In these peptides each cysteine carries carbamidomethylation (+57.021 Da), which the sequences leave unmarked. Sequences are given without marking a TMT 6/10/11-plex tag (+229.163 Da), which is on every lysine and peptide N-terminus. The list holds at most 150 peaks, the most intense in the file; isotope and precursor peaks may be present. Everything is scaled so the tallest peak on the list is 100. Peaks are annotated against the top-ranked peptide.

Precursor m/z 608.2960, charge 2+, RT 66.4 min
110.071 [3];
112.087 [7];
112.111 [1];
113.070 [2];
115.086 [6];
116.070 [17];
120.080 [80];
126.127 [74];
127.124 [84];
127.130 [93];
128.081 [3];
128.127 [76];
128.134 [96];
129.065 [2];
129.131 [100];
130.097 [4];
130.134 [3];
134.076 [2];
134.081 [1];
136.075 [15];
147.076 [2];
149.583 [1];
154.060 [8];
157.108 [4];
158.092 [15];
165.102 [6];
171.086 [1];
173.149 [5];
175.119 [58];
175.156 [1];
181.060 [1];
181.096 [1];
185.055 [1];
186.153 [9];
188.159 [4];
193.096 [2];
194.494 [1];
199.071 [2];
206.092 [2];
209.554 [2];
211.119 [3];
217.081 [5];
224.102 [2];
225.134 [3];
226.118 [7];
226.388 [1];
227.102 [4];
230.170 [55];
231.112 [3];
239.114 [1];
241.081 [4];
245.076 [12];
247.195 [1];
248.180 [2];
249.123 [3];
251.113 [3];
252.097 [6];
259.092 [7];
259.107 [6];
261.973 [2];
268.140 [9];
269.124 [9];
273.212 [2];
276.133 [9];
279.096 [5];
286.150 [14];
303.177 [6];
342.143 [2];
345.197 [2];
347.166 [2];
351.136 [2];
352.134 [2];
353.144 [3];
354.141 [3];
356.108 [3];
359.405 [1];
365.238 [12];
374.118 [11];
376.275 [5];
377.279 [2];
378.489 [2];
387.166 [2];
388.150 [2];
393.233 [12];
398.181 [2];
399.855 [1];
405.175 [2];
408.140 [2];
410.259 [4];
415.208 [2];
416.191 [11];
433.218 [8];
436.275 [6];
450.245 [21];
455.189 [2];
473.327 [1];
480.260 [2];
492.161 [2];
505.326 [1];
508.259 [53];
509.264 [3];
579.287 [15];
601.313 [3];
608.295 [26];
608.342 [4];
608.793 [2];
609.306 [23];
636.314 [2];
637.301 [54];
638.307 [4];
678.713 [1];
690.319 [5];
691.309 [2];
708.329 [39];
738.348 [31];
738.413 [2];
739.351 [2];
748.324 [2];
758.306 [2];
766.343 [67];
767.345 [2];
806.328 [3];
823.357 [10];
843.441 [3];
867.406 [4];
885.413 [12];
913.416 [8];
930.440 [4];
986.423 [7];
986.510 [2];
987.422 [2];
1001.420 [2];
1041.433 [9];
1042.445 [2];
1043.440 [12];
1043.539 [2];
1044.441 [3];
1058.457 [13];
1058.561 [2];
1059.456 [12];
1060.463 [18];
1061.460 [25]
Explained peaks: 175.119 (y1), 303.177 (y2), 450.245 (y3), 579.287 (y4), 708.329 (y5), 823.357 (y6), 393.233 (b1), 508.259 (b2), 637.301 (b3), 766.343 (b4), 913.416 (b5), 157.108 (y1-H2O), 158.092 (y1-NH3), 286.150 (y2-NH3), 433.218 (y3-NH3), 690.319 (y5-H2O), 691.309 (y5-NH3), 806.328 (y6-NH3), 365.238 (a1), 480.260 (a2), 738.348 (a4), 885.413 (a5), 608.295 (precursor++), 217.081 (internal DE-CO), 241.081 (internal EE-H2O), 245.076 (internal DE), 259.092 (internal EE), 276.133 (internal FQ), 356.108 (internal DEE-H2O), 374.118 (internal DEE), 387.166 (internal EFQ-H2O), 405.175 (internal EFQ), 112.087 (R-NH3 immonium), 120.080 (F immonium), 136.075 (Y immonium), 230.170 (tag ion), 126.127 (tag reporter), 127.124 (tag reporter), 127.130 (tag reporter), 128.127 (tag reporter), 128.134 (tag reporter), 129.131 (tag reporter), 130.134 (tag reporter), 509.264 (b2 isotope), 608.793 (precursor++ isotope), 638.307 (b3 isotope), 739.351 (a4 isotope), 767.345 (b4 isotope)
Suggested sequence: YDEEFQR [confident, 99%]
Elemental formula: C51[13C]4H79N12[15N]O18
Calculated mass: 1214.5771 Da
Mass error: +0.3 ppm
Backbone bonds with an ion: 6 of 6
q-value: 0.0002
Source protein: Exportin-2 (CSE1L, P55060)
Residues: 282-288
Observed mass: 1214.577 Da
Residues the ladder does not order: none

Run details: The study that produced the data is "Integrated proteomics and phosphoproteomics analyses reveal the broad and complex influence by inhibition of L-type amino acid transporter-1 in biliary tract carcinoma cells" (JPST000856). The sample under study is from Homo sapiens. Conditions of this sample: strain: KKU-055; material: biliary tract cancer cells; extract: whole proteome. The proteins had been digested by trypsin. The peptides were measured on Q Exactive.